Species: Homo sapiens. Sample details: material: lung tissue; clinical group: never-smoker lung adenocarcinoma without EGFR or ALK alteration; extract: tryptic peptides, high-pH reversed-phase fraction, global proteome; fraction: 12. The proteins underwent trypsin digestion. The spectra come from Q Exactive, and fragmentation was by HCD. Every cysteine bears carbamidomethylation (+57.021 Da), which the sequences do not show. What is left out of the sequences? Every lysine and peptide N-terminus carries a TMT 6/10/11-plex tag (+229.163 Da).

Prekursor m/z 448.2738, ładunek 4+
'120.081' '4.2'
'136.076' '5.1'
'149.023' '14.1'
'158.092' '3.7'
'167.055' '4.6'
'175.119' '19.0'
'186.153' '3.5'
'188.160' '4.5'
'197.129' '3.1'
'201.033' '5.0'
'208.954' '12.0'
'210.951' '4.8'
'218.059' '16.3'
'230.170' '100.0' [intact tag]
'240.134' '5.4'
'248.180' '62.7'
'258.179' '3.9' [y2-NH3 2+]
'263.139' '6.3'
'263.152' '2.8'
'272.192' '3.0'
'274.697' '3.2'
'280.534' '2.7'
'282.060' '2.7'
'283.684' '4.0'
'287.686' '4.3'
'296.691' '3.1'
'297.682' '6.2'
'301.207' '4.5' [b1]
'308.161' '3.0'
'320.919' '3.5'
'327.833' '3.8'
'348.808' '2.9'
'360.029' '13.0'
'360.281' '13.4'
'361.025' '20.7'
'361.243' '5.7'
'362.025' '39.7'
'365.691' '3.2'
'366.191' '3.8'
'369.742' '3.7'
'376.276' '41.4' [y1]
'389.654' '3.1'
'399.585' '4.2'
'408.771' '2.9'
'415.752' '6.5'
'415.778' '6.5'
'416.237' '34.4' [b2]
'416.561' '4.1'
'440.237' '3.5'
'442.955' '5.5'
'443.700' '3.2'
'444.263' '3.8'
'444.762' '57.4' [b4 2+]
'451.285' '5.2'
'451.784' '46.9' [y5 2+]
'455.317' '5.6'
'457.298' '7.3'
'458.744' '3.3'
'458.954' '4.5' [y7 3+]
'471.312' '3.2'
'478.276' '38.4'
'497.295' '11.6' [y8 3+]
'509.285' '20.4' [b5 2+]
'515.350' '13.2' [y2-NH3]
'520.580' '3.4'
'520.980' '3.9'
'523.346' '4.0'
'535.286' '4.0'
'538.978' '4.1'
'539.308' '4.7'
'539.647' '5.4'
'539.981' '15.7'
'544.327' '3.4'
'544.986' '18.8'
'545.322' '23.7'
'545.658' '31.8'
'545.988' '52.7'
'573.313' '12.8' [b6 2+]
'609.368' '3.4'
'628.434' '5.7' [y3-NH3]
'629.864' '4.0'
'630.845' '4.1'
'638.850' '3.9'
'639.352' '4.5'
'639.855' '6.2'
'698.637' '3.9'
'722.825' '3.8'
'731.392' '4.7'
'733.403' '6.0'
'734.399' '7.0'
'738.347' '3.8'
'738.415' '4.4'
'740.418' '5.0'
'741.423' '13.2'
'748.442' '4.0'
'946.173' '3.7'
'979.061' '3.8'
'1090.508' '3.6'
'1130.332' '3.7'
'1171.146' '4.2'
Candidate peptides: {"ADKDEQIRK": "99%"}
Theoretical neutral mass: 1789.0666 Da
Precursor error: -0.3 ppm
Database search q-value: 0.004
Measured neutral mass: 1789.066 Da